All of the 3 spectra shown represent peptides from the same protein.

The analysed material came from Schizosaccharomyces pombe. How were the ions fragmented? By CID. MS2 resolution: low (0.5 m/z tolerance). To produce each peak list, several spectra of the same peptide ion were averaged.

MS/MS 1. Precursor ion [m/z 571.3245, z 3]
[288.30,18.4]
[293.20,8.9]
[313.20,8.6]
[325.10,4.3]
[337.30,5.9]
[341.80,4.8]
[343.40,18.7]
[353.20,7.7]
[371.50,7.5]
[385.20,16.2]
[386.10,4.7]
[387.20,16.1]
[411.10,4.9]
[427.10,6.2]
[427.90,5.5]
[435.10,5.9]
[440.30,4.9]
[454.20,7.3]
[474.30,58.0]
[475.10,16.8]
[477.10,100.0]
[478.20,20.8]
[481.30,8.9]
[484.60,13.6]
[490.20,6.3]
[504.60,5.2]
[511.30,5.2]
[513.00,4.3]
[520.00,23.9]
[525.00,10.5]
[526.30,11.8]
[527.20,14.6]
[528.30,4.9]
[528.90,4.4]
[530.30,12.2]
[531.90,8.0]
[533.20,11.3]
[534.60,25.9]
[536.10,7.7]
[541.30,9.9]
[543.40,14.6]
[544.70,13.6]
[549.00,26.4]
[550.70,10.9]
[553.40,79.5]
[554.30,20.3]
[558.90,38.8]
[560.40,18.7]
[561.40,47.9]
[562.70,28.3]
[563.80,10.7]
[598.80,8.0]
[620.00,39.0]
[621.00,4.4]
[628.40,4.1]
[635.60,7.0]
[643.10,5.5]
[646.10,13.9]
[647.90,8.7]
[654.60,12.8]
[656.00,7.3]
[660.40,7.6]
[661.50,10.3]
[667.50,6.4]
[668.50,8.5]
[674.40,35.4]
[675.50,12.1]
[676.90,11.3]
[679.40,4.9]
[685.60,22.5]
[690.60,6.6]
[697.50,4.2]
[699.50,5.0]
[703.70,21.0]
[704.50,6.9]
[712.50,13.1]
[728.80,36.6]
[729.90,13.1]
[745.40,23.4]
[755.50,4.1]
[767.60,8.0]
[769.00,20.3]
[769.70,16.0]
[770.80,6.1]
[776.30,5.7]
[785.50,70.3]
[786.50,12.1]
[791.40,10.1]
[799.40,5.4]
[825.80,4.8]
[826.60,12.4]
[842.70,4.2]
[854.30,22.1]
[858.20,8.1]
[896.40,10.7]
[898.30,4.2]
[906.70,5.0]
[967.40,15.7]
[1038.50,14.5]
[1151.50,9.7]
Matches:
1) AAISPDGELIAISSVLR | 99%
Fragment annotation:
785.50	y(15)^2
474.30	y(4)
561.40	y(5)
620.00	b(13)^2
728.80	y(14)^2
674.40	y(6)
520.00	b(11)^2
745.40	y(7)
685.60	y(13)^2
854.30	b(9)
288.30	y(2)
475.10	y(4) iso1
387.20	y(3)
769.70	b(16)^2
967.40	b(10)
543.40	y(5)-18
1038.50	b(11)
484.60	b(10)^2
675.50	y(6) iso1
550.70	y(10)^2
1151.50	b(12)
440.30	b(5)

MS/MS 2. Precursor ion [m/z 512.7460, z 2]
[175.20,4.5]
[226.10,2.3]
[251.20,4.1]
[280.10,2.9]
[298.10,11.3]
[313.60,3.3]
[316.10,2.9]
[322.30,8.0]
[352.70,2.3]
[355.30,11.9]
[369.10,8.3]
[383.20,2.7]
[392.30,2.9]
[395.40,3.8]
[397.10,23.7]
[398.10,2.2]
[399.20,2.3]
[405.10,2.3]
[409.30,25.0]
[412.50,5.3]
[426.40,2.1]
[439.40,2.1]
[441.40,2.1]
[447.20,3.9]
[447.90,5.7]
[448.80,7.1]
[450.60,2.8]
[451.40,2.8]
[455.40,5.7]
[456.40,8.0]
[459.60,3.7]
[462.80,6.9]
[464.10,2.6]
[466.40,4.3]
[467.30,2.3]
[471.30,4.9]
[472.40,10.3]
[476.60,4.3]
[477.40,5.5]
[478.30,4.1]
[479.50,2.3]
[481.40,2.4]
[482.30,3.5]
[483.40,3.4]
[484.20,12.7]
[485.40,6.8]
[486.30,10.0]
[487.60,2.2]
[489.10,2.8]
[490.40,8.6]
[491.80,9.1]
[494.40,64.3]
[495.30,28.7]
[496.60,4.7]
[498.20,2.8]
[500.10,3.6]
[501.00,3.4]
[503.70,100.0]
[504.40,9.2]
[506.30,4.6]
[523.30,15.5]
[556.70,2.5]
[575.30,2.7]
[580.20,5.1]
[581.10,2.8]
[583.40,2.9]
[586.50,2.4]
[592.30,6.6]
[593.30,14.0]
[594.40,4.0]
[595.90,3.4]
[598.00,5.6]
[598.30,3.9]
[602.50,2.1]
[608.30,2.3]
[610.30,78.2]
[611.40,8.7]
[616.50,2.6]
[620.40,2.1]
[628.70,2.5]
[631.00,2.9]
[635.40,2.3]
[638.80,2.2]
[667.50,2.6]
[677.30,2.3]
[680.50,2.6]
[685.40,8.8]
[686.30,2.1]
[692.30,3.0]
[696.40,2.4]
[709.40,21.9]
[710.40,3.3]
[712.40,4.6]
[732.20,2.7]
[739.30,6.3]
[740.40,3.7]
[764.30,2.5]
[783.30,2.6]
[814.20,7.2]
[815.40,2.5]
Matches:
1) EWVSNSFR | 99%
Fragment annotation:
503.70	prec-18^2
610.30	y(5)
409.30	y(3)
397.10	b(3)-18
709.40	y(6)
523.30	y(4)
593.30	y(5)-17
484.20	b(4)-18
355.30	y(6)^2
298.10	b(2)-18
685.40	b(6)-18
611.40	y(5) iso1
322.30	y(2)
592.30	y(5)-18
506.30	y(4)-17
175.20	y(1)
594.40	y(5)-17 iso1
598.30	b(5)-18
710.40	y(6) iso1
316.10	b(2)
398.10	b(3)-18 iso1

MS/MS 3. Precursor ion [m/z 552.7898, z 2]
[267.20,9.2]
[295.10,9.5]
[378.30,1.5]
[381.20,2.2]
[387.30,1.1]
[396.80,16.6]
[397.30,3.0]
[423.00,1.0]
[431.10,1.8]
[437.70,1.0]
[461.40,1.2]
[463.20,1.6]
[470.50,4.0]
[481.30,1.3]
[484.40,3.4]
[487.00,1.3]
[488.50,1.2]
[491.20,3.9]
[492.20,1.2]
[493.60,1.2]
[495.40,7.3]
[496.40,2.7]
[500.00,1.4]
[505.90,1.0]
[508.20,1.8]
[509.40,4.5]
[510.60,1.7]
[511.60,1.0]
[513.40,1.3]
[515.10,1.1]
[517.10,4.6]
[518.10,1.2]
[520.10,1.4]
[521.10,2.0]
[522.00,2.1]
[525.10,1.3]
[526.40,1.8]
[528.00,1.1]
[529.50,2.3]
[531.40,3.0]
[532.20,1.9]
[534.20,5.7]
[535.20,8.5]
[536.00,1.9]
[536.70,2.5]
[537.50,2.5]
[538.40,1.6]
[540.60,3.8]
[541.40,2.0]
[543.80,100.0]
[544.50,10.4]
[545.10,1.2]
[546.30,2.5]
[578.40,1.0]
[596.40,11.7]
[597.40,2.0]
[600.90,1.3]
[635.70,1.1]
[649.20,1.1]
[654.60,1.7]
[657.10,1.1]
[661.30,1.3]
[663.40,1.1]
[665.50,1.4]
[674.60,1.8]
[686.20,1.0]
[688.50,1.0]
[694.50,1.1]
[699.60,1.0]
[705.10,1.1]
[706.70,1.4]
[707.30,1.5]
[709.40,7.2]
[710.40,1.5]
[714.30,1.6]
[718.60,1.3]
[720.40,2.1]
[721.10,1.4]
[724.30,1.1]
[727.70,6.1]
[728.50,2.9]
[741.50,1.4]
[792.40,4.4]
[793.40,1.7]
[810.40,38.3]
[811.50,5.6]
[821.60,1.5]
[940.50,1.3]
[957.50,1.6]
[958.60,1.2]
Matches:
1) FFTLSQSFK | 99%
Fragment annotation:
543.80	prec-18^2
810.40	y(7)
396.80	y(7)-18^2
596.40	y(5) or b(5)
295.10	b(2)
267.20	a(2)
709.40	y(6)
811.50	b(7)
381.20	y(3)
710.40	y(6) iso1

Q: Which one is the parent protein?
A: U3 small nucleolar RNA-associated protein 4 (utp4, O60161).

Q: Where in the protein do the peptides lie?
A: FFTLSQSFK (235-243), EWVSNSFR (281-288), AAISPDGELIAISSVLR (387-403).

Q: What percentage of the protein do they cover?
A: 34 of 710 residues covered (5%).